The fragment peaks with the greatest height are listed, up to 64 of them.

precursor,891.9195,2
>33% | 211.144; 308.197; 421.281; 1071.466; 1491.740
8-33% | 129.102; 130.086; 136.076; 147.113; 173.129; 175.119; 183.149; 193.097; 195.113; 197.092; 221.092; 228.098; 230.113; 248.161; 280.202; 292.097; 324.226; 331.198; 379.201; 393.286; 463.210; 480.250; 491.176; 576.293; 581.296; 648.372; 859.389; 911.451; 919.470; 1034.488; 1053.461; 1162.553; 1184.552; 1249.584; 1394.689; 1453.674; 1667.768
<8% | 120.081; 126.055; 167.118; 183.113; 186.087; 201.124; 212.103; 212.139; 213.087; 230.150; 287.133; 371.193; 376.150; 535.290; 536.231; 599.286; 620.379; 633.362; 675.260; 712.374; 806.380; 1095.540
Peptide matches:
1. SGM[+15.9949]PPIIPDYDTTMTK (prob. 0.99)
Chemical formula: C77H123N17O27S2 | Mass error: +1.6 ppm | Share of listed intensity explained: 59% | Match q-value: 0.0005 | Source protein: Leukotriene A-4 hydrolase isoform X1 (LOC118266432, A0A9R0EHW0) | Residues: 522-537 | Taxon: Spodoptera frugiperda | Neutral mass: 1781.824 Da | Order taken from the database: S1-M3, P5-I6, P8-D9, Y10-D11
Explained peaks:
y1-H2O	129.102
y1-NH3	130.086
Imm-Y	136.076
y1	147.113
b3-CH4SO	228.098
y2-H2O	230.150
y2	248.161
b3	292.097
internal-PPI	308.197
internal-PII	324.226
internal-PDY	376.150
y3	379.201
internal-PPII	421.281
y4	480.250
internal-PDYD	491.176
b6-CH4SO	535.290
y5	581.296
b6	599.286
internal-PPIIPD	633.362
b7-CH4SO	648.372
b7	712.374
y7	859.389
y9-H2O	1053.461
y9	1071.466
y10	1184.552
y12	1394.689
y13	1491.740

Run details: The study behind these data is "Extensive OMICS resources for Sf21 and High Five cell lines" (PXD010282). Species in the dataset: Spodoptera frugiperda and Trichoplusia ni. Sample details: strain: Sf21; material: cells; extract: tryptic peptides, high pH reversed-phase prefractionated; method: MaxQuant Andromeda peak list, HCD FTMS. Proteolytic enzyme: trypsin. Charge deconvolution was applied to those fragments whose charge was readable.